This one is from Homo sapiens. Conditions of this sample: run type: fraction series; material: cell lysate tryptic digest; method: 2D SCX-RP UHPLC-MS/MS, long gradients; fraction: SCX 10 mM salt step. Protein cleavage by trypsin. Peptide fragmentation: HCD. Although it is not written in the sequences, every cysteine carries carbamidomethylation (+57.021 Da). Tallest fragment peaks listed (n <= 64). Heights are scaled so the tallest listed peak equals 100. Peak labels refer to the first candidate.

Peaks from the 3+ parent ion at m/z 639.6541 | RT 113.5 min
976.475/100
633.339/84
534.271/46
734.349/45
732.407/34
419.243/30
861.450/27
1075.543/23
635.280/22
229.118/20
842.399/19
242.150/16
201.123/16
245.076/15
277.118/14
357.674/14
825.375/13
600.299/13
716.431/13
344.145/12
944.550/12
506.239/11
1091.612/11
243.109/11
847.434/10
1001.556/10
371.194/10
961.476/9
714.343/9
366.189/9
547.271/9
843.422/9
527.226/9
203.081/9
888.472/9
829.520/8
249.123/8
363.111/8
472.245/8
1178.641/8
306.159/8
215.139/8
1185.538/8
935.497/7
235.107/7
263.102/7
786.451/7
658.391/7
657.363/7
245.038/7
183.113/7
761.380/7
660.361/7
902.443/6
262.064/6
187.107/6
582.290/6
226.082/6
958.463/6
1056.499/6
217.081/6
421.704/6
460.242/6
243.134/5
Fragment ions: 976.475: y8, 633.339: y5, 534.271: y4, 732.407: y6, 419.243: y3, 861.450: y7, 1075.543: y9, 229.118: internal EV, 842.399: b7, 242.150: b2, 201.123: internal EV-CO, 245.076: internal DE, 825.375: b7-NH3, 600.299: b5, 344.145: internal VDE, 243.109: internal QN, 371.194: b3, 714.343: b6, 472.245: b4, 306.159: y2, 1185.538: b10, 582.290: b5-H2O, 958.463: y8-H2O, 1056.499: b9, 217.081: internal DE-CO
Ranked matches:
  LQQ[+0.9840]TQNQVDEVVDIMR [0.65]
  LQ[+0.9840]QTQNQVDEVVDIMR [0.30]
The fragments leave the site open.
Taxon: Homo sapiens